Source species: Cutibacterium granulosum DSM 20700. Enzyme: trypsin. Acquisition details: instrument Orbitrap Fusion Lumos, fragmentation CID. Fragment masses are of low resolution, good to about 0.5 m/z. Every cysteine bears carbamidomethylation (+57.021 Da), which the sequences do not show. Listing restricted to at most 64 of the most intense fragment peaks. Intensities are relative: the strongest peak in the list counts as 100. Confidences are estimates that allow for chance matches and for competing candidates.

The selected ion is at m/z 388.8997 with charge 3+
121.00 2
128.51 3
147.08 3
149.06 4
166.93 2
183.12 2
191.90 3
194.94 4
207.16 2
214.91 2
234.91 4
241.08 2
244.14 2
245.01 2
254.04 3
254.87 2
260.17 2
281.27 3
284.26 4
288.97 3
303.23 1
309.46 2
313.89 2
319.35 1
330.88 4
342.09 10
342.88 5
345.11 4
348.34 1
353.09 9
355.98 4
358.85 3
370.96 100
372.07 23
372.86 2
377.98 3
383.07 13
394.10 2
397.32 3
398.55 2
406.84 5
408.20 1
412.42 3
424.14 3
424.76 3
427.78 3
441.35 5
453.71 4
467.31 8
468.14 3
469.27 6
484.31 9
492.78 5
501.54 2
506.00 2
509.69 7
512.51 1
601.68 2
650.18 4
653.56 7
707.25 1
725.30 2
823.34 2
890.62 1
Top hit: KNVVAGQAHIK - 0.98
Modifications: none
Theoretical neutral mass: 1163.6775 Da
Share of listed intensity explained: 16%
Bonds covered: 6 of 10
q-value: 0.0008
Protein match: Small ribosomal subunit protein uS11 (rpsK, U1G9K7)
Protein positions: 19-29
Observed mass: 1163.677 Da
Interpreted peaks: 147.08 = y1 +K; 260.17 = y2 +I; 397.32 = y3 +H; 653.56 = y6 +GQA; 412.42 = y8^2+ +VA; 342.09 = b3 +KNV; 441.35 = b4 +V; 484.31 = a5; 383.07 = prec-H2O^3+